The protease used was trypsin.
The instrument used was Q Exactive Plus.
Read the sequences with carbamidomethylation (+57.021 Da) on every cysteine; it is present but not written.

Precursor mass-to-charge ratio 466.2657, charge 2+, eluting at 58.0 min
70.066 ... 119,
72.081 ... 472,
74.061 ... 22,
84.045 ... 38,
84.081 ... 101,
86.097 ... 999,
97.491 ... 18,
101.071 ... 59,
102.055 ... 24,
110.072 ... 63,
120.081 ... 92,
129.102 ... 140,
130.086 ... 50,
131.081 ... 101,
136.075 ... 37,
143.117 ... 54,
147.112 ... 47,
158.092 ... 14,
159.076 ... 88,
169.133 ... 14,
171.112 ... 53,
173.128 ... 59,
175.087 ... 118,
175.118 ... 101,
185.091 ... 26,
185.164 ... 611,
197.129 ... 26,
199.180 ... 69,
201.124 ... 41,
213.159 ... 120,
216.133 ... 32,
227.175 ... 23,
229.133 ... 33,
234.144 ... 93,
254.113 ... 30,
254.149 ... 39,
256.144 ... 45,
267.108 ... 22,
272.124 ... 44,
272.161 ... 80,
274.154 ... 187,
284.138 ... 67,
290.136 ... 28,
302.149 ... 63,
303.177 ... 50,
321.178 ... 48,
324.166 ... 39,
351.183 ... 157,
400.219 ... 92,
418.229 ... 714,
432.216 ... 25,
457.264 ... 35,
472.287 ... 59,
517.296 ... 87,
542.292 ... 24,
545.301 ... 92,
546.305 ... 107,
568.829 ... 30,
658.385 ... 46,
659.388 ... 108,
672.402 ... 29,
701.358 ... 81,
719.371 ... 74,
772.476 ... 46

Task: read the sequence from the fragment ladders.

A precursor at m/z 466.2657 with charge 2+ means a neutral mass of 930.517 Da.

y series, read from the C-terminus, starting from water plus a proton (19.018):
y1 147.112: +128.094 = K
y2 234.144: +87.032 = S
y3 321.178: +87.034 = S
y4 418.229: +97.051 = P
y5 517.296: +99.067 = V
y(n) 719.371: +202.075 = possibly A + M, or D + S (order not shown)
Between the last y ion and the whole peptide (MH+): 212.15 = possibly L/I + V (order not shown)

Partial sequence: <212.15><202.075>VPSSK.

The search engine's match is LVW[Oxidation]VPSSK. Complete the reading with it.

LV weighs 212.152, for the gap of 212.15.
W[Oxidation] weighs 202.074, for the gap of 202.075.
Its calculated mass is 930.517 Da, and the precursor gives 930.517.

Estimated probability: 90%
Explained peaks:
86.097 → imm. L/I
418.229 → y4+
185.164 → a2+
72.081 → imm. V
274.154 → int. VW[Oxidation]-CO
351.183 → y6-H2O++
129.102 → y1-H2O+
213.159 → b2+
70.066 → imm. P
84.081 → imm. K-NH3
234.144 → y2+
400.219 → y4-H2O+
517.296 → y5+
701.358 → y6-H2O+
719.371 → y6+
302.149 → int. VW[Oxidation]
130.086 → y1-NH3+
321.178 → y3+
147.112 → y1+
272.124 → int. PSS
457.264 → prec-H2O++
216.133 → y2-H2O+
254.113 → int. PSS-H2O
185.091 → int. PS
197.129 → int. VP
169.133 → int. VP-CO